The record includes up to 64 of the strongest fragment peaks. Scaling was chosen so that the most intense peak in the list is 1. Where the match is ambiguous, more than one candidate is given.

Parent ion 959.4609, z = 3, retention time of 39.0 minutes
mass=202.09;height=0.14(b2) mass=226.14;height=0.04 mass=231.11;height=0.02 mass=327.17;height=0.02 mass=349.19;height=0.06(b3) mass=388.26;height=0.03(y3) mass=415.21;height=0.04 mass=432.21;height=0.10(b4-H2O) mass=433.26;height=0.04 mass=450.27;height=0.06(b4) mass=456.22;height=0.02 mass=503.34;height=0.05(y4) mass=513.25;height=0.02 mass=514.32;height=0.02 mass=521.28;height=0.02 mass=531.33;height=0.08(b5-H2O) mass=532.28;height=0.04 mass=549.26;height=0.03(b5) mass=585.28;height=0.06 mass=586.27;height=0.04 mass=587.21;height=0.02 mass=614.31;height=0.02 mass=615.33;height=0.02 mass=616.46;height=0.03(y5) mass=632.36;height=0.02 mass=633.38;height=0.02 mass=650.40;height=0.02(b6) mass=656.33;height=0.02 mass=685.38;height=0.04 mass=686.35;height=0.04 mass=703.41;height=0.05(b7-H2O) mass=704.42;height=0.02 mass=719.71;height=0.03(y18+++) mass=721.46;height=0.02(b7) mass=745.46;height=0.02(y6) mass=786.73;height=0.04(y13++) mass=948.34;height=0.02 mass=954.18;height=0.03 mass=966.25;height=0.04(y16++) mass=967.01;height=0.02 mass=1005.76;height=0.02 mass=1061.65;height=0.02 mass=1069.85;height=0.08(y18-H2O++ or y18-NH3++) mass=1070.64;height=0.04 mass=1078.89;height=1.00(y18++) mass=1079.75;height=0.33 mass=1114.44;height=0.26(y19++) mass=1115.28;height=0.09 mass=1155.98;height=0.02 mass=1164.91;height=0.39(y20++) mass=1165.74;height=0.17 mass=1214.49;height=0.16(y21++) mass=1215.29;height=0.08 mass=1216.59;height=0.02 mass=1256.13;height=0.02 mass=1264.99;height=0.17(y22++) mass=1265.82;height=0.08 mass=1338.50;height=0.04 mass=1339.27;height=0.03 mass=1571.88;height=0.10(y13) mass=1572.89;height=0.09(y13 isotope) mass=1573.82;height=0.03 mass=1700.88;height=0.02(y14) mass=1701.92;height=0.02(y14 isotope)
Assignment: SNFTVTAPQTEEPEENEEVELDKIK [secure, 99%]
Mods: none
Intensity explained: 66%
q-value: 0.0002
Precursor neutral mass: 2875.361 Da

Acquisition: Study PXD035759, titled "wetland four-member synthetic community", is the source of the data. The digest was prepared with trypsin. The measurements used LTQ Orbitrap Elite as the mass spectrometer and HCD for fragmentation. Fragment masses are of low resolution, good to about 0.5 m/z.